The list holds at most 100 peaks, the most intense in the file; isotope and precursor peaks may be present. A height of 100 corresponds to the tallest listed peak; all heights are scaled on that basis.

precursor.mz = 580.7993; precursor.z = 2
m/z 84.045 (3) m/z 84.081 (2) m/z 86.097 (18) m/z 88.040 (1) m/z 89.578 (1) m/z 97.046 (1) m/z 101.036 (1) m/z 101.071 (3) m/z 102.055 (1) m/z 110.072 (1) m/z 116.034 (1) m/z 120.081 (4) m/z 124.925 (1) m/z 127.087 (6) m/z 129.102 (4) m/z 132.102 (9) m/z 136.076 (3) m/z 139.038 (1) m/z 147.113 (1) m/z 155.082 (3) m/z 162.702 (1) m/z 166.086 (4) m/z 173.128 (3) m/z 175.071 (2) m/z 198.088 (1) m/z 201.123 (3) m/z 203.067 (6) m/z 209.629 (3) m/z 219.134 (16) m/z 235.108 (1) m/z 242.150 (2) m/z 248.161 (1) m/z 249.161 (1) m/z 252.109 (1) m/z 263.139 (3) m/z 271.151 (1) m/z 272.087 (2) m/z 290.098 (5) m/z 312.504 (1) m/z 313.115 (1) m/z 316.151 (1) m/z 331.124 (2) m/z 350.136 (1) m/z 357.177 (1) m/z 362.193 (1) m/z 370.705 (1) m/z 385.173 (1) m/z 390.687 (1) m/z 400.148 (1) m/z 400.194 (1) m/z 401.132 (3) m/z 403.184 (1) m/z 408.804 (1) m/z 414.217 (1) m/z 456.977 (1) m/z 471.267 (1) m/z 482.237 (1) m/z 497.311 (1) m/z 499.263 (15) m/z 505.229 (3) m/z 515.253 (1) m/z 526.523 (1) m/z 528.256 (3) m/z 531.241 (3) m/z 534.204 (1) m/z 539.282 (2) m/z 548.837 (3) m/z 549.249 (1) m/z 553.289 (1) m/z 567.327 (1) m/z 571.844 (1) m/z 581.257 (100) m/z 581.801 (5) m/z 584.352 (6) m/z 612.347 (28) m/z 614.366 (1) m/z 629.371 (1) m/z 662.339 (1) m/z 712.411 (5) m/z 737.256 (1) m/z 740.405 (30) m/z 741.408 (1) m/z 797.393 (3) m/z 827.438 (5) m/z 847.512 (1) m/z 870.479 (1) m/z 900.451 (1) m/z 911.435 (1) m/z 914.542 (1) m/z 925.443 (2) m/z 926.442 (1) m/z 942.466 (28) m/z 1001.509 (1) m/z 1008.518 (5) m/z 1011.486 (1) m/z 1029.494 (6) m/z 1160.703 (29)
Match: NREVIQSDSL (firm)
Modifications: none
Mass error: +0.6 ppm
Residues the ladder does not order: N1-R2
Annotated peaks:
mz,ion
84.045,imm(E-18)
86.097,imm(L/I)
88.040,imm(D)
101.071,imm(Q)
102.055,imm(E)
132.102,y1
175.071,int. SD-28
201.123,y2-18
203.067,int. SD
219.134,y2
242.150,int. IQ
271.151,b2
272.087,int. SDS-18
290.098,int. SDS
313.115,int. QSD-18
316.151,y3-18
331.124,int. QSD
362.193,b6-17^2
370.705,b6^2
400.194,b3
403.184,y4-18
471.267,a4
482.237,b4-17
499.263,b4
515.253,b9^2
531.241,y5-18
549.249,y5
584.352,a5
612.347,b5
662.339,y6
712.411,a6
740.405,b6
741.408,b6 isotope
827.438,b7
925.443,b8-17
926.442,b8-17 isotope
942.466,b8
1011.486,b9-18
1029.494,b9

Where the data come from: The sample comes from Homo sapiens. Experimental condition: material: lung tumor tissue; clinical group: non-small cell lung carcinoma; extract: MHC class I immunoprecipitation (W6/32), eluted peptides. Digestion: none; peptides measured without protease treatment. Mass spectrometer: orbitrap.